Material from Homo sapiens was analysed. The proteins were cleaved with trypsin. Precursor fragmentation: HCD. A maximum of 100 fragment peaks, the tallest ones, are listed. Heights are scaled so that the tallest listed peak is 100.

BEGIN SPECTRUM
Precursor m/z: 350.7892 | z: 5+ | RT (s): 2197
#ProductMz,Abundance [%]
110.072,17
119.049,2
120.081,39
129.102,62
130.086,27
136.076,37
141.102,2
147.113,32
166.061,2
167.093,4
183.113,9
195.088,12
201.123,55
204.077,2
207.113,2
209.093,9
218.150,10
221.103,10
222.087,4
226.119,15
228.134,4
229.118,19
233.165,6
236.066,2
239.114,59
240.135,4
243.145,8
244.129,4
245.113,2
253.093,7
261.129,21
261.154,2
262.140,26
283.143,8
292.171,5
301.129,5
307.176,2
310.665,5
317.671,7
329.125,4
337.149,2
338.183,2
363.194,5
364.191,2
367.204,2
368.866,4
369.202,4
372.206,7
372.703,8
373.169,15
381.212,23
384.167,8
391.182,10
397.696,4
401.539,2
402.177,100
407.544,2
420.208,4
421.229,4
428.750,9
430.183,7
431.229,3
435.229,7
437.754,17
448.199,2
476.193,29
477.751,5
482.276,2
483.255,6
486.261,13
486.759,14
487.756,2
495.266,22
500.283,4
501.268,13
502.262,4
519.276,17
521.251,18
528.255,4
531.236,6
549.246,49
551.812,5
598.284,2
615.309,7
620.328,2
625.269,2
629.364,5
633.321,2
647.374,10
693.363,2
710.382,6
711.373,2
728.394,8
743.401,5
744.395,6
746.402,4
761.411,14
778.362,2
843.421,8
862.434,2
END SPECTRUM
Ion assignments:
y1: 147.113
y2: 262.140
y3: 391.182
y4: 519.276
y5: 647.374
y6++: 381.212
y7++: 437.754
y7+++: 292.171
y9++: 551.812
b2: 201.123
b3: 338.183
y1-H2O: 129.102
y1-NH3: 130.086
y2-H2O: 244.129
y2-NH3: 245.113
y3-H2O: 373.169
y4-H2O: 501.268
y5-H2O: 629.364
y6-NH3: 744.395
y6-H2O++: 372.206
y6-NH3++: 372.703
y7-H2O++: 428.750
y8-NH3++: 486.759
b2-H2O: 183.113
int(TH-H2O): 221.103
int(LN): 228.134
int(ID): 229.118
int(TH): 239.114
int(NK): 243.145
int(HY): 301.129
int(THY-H2O): 384.167
int(THY): 402.177
int(HYF): 448.199
int(NKKE): 500.283
int(THYF): 549.246
imm. H: 110.072
imm. F: 120.081
imm. Y: 136.076
Peptide call: VTHYFIDLNKKEN[Deamidated]K - 99%
Elemental formula: C80H124N20O24 | Calculated mass: 1748.9097 Da | Error: -0.1 ppm | Intensity explained: 67% | Protein: Phytanoyl-CoA hydroxylase-interacting protein (PHYHIP, Q92561)